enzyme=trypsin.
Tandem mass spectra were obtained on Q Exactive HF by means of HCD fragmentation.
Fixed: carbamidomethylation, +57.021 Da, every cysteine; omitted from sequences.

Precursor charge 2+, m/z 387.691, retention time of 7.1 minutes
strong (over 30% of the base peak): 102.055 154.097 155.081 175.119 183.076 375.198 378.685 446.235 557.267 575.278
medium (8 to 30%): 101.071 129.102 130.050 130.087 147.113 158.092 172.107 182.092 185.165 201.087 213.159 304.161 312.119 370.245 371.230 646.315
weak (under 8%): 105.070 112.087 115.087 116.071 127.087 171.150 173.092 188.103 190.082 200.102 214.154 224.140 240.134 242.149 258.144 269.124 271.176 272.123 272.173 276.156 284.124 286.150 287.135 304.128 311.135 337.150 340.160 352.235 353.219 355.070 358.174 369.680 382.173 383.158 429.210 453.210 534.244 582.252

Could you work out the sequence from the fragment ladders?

The precursor ion at m/z 387.691 carries charge 2+, so its neutral mass is 773.367 Da.

With water plus a proton (19.018) as the starting point, the y ladder from the C-terminus reads:
y1 175.119: +156.101 = R
y2 304.161: +129.042 = E
y3 375.198: +71.037 = A
y4 446.235: +71.037 = A
y5 575.278: +129.043 = E
y6 646.315: +71.037 = A
What is left from the last y ion to MH+: 128.06 = Q

We match the spectrum to QAEAAER, calculated mass 773.367 Da.

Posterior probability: 0.99
Peak annotations:
101.071 a1
102.055 Imm-E
112.087 Imm-R-NH3
158.092 y1-NH3
172.107 a2
173.092 int AE-CO
175.119 y1
182.092 b2-H2O
183.076 b2-NH3
200.102 b2
201.087 int AE
272.123 int AEA
286.150 y2-H2O
287.135 y2-NH3
304.161 y2
311.135 b3-H2O
312.119 b3-NH3
358.174 y3-NH3
375.198 y3
378.685 precursor-H2O++
382.173 b4-H2O
383.158 b4-NH3
429.210 y4-NH3
446.235 y4
453.210 b5-H2O
557.267 y5-H2O
575.278 y5
582.252 b6-H2O
646.315 y6